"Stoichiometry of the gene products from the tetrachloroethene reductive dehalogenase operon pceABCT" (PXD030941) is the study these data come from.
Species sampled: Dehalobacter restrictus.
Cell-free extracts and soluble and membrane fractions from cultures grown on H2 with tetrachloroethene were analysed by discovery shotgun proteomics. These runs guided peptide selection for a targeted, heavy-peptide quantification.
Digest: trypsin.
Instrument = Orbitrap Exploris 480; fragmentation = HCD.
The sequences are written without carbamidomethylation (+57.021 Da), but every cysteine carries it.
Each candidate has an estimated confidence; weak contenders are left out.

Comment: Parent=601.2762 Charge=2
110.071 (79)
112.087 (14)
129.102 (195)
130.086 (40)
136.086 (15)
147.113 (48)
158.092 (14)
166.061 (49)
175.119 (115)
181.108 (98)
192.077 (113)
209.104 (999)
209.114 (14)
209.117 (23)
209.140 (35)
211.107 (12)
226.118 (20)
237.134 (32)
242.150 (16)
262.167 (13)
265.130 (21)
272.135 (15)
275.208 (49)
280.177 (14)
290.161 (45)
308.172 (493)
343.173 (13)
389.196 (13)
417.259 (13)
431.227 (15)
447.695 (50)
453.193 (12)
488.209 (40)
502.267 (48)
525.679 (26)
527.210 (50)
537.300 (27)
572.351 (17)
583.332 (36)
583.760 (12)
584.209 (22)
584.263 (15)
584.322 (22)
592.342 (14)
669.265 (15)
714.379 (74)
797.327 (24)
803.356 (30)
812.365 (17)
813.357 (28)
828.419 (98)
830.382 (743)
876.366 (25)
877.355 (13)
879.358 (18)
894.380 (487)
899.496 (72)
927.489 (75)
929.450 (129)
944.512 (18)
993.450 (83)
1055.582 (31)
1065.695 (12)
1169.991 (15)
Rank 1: AHVPQSEM(ox)MR, tentative; AHVPQSEMM(ox)R, speculative
Protein match: Elongation factor G (GQ588_08695, A0A857DHC2); Protein positions: 605-614; Taxon: Dehalobacter restrictus; Neutral mass: 1200.538 Da
Fragment ions (top candidate):
immonium H	110.07
immonium R-NH3	112.09
y1-NH3+	158.09
y1+	175.12
a2+	181.11
b2+	209.10
internal-HV-CO	209.14
internal-PQ	226.12
internal-HV	237.13
a3+	280.18
b3-H2O+	290.16
b3+	308.17
y3-CH4SO+	389.20
y7++	447.70
y3+	453.19
y5+	669.27
y6+	797.33
y7-CH4SO+	830.38
y7-H2O+	876.37
y7-NH3+	877.36
b8-NH3+	879.36
y7+	894.38
y8-CH4SO+	929.45
y8+	993.45